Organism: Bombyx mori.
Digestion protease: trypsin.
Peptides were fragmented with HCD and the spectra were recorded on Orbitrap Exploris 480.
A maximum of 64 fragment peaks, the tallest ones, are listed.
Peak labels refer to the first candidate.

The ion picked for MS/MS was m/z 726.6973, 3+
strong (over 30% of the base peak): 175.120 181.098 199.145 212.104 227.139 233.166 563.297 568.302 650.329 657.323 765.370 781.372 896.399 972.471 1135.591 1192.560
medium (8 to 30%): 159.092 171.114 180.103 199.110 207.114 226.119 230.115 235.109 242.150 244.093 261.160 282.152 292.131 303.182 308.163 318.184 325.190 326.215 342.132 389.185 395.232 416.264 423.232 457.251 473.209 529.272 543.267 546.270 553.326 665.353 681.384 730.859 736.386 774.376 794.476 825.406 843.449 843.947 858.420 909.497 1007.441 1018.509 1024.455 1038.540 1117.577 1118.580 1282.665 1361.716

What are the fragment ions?
y1 175.12, b2-H2O 212.10, b2 230.12, int(LAG) 242.15, y3 303.18, b3-H2O 325.19, int(PED) 342.13, y4 416.26, b4-NH3 473.21, y5 553.33, y10++ 568.30, y17+++ 650.33, y6 681.38, y7 794.48, y8 909.50, y9 1038.54, y10-H2O 1117.58, y10 1135.59, y11 1282.67

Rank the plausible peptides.
QTLM(ox)FSATFPEDIQHLAGR
Match probability: 0.99